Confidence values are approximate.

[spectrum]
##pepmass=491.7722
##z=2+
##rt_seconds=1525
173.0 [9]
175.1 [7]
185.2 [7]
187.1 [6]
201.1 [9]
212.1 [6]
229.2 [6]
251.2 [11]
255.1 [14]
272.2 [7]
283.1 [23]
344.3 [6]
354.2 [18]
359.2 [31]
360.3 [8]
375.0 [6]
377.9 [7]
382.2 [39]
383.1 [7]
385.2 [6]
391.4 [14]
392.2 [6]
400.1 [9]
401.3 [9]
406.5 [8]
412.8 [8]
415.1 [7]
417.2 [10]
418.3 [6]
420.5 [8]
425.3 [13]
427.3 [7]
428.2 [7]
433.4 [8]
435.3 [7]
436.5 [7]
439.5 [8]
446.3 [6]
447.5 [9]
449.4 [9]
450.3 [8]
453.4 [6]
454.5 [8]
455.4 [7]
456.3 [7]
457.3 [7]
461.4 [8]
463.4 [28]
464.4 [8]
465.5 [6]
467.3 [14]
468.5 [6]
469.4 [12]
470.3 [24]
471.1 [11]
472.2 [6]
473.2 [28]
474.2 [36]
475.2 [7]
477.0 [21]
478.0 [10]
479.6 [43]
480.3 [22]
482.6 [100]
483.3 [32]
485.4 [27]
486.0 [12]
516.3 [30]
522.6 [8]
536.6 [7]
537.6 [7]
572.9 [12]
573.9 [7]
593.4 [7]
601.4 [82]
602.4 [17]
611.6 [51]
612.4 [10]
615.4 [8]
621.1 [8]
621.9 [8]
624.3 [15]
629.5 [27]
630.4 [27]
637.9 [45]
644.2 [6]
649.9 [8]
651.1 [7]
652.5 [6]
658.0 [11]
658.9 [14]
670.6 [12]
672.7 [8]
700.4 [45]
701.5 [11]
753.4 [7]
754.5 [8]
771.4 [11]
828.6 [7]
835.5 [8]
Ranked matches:
  GPGAVLESPR [high]
Mods: none | Precursor mass error: +5.6 ppm | Intensity explained: 34% | Bond coverage: 7 of 9 | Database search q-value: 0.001 | Termini: one end was not made by the enzyme
Fragment assignments: 175.1 [y1], 212.1 [b3], 255.1 [a4 or y2-NH3], 272.2 [y2], 283.1 [b4], 359.2 [y3], 360.3 [y3+i], 382.2 [b5], 383.1 [b5+i], 463.4 [y9²⁺], 470.3 [y4-H2O], 482.6 [precursor-H2O²⁺], 601.4 [y5], 602.4 [y5+i], 624.3 [b7], 700.4 [y6], 701.5 [y6+i], 753.4 [y7-H2O], 771.4 [y7]

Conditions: Recorded for this sample: run type: standard; material: synthetic tryptic peptide pool. Measured on Orbitrap Fusion ETD (CID). Fragment m/z values are accurate only to about 0.5. No biological sample was used; the peptides were synthesised.